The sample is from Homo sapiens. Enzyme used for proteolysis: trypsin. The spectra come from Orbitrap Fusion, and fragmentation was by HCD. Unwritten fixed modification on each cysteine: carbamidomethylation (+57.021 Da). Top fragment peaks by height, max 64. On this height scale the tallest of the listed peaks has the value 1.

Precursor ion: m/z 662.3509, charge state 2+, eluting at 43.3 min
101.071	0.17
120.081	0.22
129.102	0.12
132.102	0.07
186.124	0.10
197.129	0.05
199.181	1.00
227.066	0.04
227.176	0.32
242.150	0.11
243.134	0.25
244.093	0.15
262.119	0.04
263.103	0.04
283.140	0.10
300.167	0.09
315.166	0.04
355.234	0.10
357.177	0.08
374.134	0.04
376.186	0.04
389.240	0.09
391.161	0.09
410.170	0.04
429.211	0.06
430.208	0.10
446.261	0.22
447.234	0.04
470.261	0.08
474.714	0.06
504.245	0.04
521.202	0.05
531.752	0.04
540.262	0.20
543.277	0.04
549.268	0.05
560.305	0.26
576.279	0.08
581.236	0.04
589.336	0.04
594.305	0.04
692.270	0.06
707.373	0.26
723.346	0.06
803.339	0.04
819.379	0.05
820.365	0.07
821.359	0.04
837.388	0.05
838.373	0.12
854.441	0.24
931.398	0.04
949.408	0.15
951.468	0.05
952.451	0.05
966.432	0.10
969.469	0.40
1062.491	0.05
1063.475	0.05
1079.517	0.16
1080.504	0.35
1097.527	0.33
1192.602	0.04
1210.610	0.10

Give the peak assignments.
101.071: immonium Q
120.081: immonium F
132.102: y1
186.124: int GK
199.181: a2
227.176: b2
242.150: int LQ
243.134: y2-H2O
244.093: int QD
262.119: int FN
263.103: int DF
300.167: int NGK
315.166: int GKE
355.234: b3
357.177: int LQD
389.240: y3
391.161: int QDF
410.170: int DFF
429.211: int NGKE
446.261: y4
447.234: int FNGK
470.261: b4
504.245: int LQDF
540.262: y9-H2O++
543.277: y5-NH3
549.268: y9++
560.305: y5
707.373: y6
854.441: y7
952.451: y8-NH3
969.469: y8
1079.517: y9-H2O
1080.504: y9-NH3
1097.527: y9
1192.602: b10
1210.610: y10

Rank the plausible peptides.
LLQDFFNGKEL
Probability: 99%
Not ruled out: none in contention

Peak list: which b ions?
b2, b3, b4 and b10.

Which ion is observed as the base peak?
m/z 199.181, ion a2, the first 2 residues (LL), charge 1+, minus CO.